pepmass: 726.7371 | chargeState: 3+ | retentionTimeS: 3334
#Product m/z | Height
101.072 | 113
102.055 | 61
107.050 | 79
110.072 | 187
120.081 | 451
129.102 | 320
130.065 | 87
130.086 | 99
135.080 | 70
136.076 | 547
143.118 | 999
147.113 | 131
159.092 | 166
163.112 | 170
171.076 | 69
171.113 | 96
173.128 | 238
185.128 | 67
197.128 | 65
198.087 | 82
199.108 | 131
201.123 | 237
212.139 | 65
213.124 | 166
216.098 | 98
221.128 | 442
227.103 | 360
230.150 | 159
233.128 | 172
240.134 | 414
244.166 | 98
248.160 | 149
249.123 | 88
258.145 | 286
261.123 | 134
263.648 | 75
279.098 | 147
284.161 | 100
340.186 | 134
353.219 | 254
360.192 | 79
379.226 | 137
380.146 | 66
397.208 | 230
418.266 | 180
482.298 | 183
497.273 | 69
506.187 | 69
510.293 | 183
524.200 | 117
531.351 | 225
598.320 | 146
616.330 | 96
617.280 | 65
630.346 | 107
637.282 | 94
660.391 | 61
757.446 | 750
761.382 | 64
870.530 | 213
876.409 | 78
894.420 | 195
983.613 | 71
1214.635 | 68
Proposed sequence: (cam)-LSISGTYDLTSILPELGITK (0.90)
Monoisotopic mass: 2177.1831 Da | Mass error: +2.9 ppm | Explained intensity: 64% | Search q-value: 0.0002 | Neutral mass: 2177.189 Da | Residues whose order the peaks leave open: I3-T6, Y7-D8, L9-S11, G17-I18
Interpreted peaks:
imm. E: 102.055
y1-H2O+: 129.102
y1-NH3+: 130.086
imm. Y: 136.076
a1+: 143.118
y1+: 147.113
b1+: 171.113
PE-CO internal: 199.108
y4-NH3++: 201.123
PE internal: 227.103
a2+: 230.150
b2-H2O+: 240.134
y2+: 248.160
b2+: 258.145
YD internal: 279.098
LPE internal: 340.186
b3-H2O+: 353.219
y7++: 379.226
TYD internal: 380.146
PELG internal: 397.208
y4+: 418.266
b5-H2O+: 497.273
PELGI internal: 510.293
y5+: 531.351
b6-H2O+: 598.320
b6+: 616.330
y6+: 660.391
y7+: 757.446
b7-H2O+: 761.382
y8+: 870.530
b8-H2O+: 876.409
b8+: 894.420
y9+: 983.613

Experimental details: Taxonomy: Equus caballus. Synovial fluid treated with hyaluronidase and filtered; native or ProteoMiner-depleted; trypsin (plus Lys-C for depleted) digestion; nanoLC Q Exactive, 60, 90 or 120 min gradients. The protein sample was treated with trypsin for digestion. Recorded on Q Exactive.